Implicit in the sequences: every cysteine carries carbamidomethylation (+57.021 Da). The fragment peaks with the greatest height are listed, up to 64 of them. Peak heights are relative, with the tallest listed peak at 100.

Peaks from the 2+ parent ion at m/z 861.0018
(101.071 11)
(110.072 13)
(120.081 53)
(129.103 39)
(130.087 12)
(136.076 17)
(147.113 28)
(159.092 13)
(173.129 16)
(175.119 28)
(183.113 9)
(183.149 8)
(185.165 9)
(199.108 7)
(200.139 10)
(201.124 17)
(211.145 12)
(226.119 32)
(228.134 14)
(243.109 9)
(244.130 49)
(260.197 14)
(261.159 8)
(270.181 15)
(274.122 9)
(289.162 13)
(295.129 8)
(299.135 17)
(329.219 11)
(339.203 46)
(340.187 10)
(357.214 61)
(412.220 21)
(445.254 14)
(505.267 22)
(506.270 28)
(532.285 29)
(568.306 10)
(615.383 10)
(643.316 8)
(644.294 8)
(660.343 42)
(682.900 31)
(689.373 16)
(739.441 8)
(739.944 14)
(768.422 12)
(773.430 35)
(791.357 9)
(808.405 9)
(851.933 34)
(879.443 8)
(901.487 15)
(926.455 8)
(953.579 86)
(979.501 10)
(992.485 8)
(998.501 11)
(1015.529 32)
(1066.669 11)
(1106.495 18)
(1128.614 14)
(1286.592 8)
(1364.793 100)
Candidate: N[Deamidated]KLPSNLPQLQNLIK - 0.99
Modifications: deamidation on N1; Molecular formula: C77H133N21O23; Mass error: +0.4 ppm; Explained intensity: 48%; Bonds covered: 7 of 14; From protein: Protein SDA1 homolog (SDAD1, Q9NVU7); Residues: 7-21; Organism: Homo sapiens
Fragment assignments: y12 at 1364.793 | y8 at 953.579 | b3 at 357.214 | b2 at 244.130 | b3-H2O at 339.203 | y1-H2O at 129.103 | b2-H2O at 226.119 | y12²⁺ at 682.900 | y1 at 147.113 | int LPSN at 412.220 | int PSN at 299.135 | y13²⁺ iso1 at 739.944 | y2 at 260.197 | y1-NH3 at 130.087 | b7 at 768.422 | y9 at 1066.669 | a3 at 329.219 | imm Q at 101.071 | y5 at 615.383 | b3-NH3 at 340.187 | y13²⁺ at 739.441

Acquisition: Organism(s): Homo sapiens. Experimental condition: material: kidney tissue; method: LC-MS/MS, Q Exactive HF. MS/MS fragmentation: HCD.